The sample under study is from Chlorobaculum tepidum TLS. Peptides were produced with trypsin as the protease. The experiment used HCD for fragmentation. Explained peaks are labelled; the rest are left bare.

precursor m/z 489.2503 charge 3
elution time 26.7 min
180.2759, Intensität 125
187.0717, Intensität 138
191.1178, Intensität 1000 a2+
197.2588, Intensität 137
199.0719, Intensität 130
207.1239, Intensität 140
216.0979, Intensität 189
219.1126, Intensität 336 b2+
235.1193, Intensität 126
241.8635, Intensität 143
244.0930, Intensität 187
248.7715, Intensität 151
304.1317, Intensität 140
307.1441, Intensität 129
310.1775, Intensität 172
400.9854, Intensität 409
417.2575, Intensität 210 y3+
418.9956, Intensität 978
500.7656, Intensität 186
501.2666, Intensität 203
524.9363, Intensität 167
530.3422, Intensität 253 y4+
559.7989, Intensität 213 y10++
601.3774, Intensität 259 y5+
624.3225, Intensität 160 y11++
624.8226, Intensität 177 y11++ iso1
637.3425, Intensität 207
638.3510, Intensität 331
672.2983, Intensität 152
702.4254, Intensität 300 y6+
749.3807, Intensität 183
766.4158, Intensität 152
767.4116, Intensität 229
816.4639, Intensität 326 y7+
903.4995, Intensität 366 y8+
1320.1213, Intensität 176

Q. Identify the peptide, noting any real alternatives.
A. AFENTSNTALNRK
Estimated confidence: near certain

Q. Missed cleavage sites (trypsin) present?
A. The count is 1, after R12.